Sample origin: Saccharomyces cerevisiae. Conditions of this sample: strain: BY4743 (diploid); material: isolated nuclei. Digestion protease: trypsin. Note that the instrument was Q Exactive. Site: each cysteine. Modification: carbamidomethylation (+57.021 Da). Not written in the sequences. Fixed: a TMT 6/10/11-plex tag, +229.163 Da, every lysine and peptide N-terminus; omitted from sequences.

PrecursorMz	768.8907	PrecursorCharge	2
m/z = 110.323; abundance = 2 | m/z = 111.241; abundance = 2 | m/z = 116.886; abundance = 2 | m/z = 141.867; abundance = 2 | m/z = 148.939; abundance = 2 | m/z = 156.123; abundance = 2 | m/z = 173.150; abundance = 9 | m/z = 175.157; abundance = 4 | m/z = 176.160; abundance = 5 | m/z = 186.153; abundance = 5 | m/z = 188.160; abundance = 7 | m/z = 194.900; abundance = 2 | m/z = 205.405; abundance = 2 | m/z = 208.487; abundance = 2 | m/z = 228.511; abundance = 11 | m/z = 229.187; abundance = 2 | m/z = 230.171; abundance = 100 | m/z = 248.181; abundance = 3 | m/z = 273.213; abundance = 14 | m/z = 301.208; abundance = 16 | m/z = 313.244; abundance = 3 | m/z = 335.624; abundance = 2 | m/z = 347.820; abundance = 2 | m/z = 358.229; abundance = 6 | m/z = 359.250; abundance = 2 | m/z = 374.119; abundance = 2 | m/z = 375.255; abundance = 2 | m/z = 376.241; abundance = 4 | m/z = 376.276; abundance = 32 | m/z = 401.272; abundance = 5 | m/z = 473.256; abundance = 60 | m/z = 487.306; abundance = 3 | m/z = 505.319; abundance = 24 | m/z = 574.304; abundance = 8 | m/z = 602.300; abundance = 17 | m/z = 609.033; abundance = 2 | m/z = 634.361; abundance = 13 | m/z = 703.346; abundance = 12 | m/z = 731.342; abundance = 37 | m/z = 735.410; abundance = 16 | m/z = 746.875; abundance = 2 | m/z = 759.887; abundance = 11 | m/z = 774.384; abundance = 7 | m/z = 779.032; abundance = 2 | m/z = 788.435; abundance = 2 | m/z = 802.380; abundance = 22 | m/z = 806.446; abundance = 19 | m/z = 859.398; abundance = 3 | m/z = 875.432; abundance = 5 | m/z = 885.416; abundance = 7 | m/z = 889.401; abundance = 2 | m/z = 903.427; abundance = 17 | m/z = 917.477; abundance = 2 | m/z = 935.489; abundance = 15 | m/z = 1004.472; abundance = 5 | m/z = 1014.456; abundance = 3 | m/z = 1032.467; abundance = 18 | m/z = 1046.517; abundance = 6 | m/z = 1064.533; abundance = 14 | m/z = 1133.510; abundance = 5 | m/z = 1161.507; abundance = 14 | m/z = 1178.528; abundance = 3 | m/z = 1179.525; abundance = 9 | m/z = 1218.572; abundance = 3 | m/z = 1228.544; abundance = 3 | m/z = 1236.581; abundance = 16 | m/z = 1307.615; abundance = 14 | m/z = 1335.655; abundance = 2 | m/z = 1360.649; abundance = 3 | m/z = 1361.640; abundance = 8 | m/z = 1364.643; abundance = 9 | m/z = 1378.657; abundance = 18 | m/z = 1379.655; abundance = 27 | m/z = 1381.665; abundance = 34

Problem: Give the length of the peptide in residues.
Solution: 10 residues in total.

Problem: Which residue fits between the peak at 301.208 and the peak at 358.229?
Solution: They sit 57.021 apart, and that matches glycine (G) (residue mass 57.021).

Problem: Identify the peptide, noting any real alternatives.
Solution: AGDEEATEEK - 99%

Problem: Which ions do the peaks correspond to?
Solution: tag ion 230.171 | a1 273.213 | b1 301.208 | b2 358.229 | y1-NH3 359.250 | internal-DEE 374.119 | y1 376.276 | b3 473.256 | y2-H2O 487.306 | y2 505.319 | a4 574.304 | b4 602.300 | y3 634.361 | a5 703.346 | b5 731.342 | y4 735.410 | prec-H2O++ 759.887 | a6 774.384 | y5-H2O 788.435 | b6 802.380 | y5 806.446 | a7 875.432 | b7-H2O 885.416 | b7 903.427 | y6-H2O 917.477 | y6 935.489 | a8 1004.472 | b8-H2O 1014.456 | b8 1032.467 | y7-H2O 1046.517 | y7 1064.533 | b9 1161.507 | y9-H2O 1218.572 | y9 1236.581